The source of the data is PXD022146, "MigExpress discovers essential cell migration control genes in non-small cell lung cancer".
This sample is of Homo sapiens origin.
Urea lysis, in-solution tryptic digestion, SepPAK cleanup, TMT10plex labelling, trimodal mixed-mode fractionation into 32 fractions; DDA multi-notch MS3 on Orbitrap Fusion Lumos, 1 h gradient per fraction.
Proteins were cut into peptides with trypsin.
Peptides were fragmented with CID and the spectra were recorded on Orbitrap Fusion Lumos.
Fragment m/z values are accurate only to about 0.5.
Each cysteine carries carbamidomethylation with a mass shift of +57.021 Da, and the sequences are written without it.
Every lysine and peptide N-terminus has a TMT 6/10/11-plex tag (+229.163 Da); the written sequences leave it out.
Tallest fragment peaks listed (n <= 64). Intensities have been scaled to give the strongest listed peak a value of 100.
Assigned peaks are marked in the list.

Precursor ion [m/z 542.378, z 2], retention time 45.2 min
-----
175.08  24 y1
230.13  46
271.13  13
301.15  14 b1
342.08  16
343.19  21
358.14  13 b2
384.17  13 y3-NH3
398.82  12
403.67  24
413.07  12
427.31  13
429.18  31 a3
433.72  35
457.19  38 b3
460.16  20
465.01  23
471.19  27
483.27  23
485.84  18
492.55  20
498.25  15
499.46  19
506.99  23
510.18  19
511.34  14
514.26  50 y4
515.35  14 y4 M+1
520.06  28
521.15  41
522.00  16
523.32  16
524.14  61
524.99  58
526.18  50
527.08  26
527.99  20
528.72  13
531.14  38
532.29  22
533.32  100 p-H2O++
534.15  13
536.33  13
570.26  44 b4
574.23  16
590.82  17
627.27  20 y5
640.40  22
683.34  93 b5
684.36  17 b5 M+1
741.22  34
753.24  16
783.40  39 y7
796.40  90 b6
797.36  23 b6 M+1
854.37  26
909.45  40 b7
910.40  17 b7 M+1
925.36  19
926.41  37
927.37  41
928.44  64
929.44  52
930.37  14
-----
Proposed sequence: AGVLLLLR (90%) / LNLILIR (5%)
The fragments do not clearly separate these candidates.
Modified residues: only the fixed ones
Molecular formula: C48[13C]4H95N12[15N]O11
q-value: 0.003
From protein: Thioredoxin domain-containing protein 16 (TXNDC16, Q9P2K2)
Location: 301-308
Residues whose order the peaks leave open: none